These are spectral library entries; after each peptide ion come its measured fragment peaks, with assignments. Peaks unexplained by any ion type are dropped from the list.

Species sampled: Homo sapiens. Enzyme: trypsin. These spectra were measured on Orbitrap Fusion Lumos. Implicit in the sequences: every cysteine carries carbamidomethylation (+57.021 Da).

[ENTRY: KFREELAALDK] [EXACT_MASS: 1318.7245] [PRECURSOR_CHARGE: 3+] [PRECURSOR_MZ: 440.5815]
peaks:
[120.080, 504] <imm F>
[129.102, 435] <y1-18>
[130.086, 405] <y1-17>
[147.112, 999] <y1>
[262.139, 146] <y2>
[276.170, 66] <b2>
[375.227, 55] <y3>
[437.745, 160] <b7^2>
[446.261, 166] <y4>
[473.263, 94] <b8^2>
[945.512, 96] <b8>
Assignment confidence: 99%

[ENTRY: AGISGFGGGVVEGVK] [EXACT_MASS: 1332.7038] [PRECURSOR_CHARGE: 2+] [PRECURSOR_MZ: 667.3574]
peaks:
[120.079, 188] <imm F>
[129.065, 31] <b2>
[129.101, 88] <y1-18>
[130.085, 49] <y1-17>
[143.117, 39] <internal GI-28>
[147.111, 129] <y1>
[171.112, 29] <internal GI>
[173.128, 26] <internal IS-28>
[201.122, 112] <internal IS>
[214.154, 31] <a3>
[240.133, 49] <internal GIS-18>
[242.148, 147] <b3>
[258.143, 104] <internal GIS>
[274.117, 26] <internal SGF-18>
[292.128, 41] <internal SGF>
[303.201, 148] <y3>
[311.170, 56] <b4-18>
[329.180, 143] <b4>
[358.207, 63] <a5>
[386.204, 53] <b5>
[432.242, 138] <y4>
[474.759, 56] <y10^2>
[505.274, 79] <a6>
[515.255, 40] <b6-18>
[531.311, 137] <y5>
[533.268, 38] <b6>
[537.781, 28] <y12-18^2>
[630.381, 42] <y6>
[658.347, 54] <prec-18^2>
[687.403, 88] <y7>
[744.423, 232] <y8>
[801.445, 999] <y9>
[948.513, 347] <y10>
[1005.534, 677] <y11>
[1074.558, 63] <y12-18>
[1092.566, 856] <y12>
Assignment confidence: 99%

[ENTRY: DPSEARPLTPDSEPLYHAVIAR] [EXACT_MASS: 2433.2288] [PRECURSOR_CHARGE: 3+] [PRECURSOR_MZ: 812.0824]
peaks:
[175.118, 148] <y1>
[183.148, 152] <internal PL-28>
[185.091, 181] <a2>
[185.164, 272] <internal VI-28>
[211.144, 114] <internal PL>
[213.087, 148] <b2>
[213.160, 86] <internal VI>
[246.156, 96] <y2>
[282.108, 118] <b3-18>
[300.119, 131] <b3>
[333.706, 211] <y6^2>
[411.149, 107] <b4-18>
[415.237, 239] <y7^2>
[429.161, 129] <b4>
[458.306, 188] <y4>
[520.305, 884] <y9^2>
[529.346, 500] <y5>
[666.404, 682] <y6>
[689.317, 104] <b13-18^2>
[698.322, 128] <b13^2>
[734.383, 112] <y13^2>
[773.740, 397] <y21^3>
[829.466, 479] <y7>
[942.551, 186] <y8>
[949.466, 173] <b9-18>
[967.482, 550] <b9>
[1038.507, 80] <b19^2>
[1039.601, 999] <y9>
[1064.529, 140] <b10>
[1179.564, 249] <b11>
[1367.647, 94] <a13>
[1395.639, 538] <b13>
[1467.749, 149] <y13>
[1768.824, 85] <b16>
Assignment confidence: 99%